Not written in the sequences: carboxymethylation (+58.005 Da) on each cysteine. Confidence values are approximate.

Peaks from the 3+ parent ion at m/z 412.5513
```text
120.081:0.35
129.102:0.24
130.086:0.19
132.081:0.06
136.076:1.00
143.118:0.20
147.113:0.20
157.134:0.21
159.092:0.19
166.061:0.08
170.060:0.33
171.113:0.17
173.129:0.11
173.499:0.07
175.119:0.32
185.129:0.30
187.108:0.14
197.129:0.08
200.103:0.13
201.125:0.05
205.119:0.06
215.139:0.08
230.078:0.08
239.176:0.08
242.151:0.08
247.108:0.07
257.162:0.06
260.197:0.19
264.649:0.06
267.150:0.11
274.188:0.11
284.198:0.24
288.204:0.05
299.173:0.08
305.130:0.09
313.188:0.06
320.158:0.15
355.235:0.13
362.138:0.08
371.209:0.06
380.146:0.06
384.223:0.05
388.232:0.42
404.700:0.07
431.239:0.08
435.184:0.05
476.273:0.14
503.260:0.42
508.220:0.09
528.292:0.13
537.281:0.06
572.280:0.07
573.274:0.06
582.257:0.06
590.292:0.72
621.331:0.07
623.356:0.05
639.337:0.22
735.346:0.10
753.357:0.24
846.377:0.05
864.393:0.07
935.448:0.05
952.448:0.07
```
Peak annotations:
m/z 136.076: immonium Y
m/z 143.118: int. AV-CO
m/z 157.134: a2+
m/z 171.113: int. AV
m/z 175.119: y1+
m/z 185.129: b2+
m/z 200.103: int. AQ
m/z 230.078: int. DN
m/z 242.151: int. AVA
m/z 257.162: y2-NH3+
m/z 274.188: y2+
m/z 284.198: b3+
m/z 299.173: int. VAQ
m/z 355.235: b4+
m/z 371.209: y3-NH3+
m/z 388.232: y3+
m/z 503.260: y4+
m/z 572.280: y5-H2O+
m/z 590.292: y5+
m/z 735.346: y6-H2O+
m/z 753.357: y6+
m/z 864.393: y7-NH3+
m/z 952.448: y8+
Likeliest peptide: IAVAQYSDNVR (secure)
Mods: none | Theoretical neutral mass: 1234.6306 Da | Backbone bonds with an ion: 9 of 10 | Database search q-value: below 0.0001 | Neutral mass: 1234.632 Da | Order taken from the database: I1-A2

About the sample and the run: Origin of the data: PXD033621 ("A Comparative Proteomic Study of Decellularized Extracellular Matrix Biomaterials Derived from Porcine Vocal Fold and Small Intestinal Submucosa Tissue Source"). The sample originates from Sus scrofa. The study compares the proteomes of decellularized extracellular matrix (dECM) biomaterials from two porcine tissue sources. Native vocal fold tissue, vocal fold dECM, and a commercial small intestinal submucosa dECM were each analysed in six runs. Sample conditions: material: vocal fold; treatment: decellularized. Digested with trypsin. Instrument used: Orbitrap Fusion.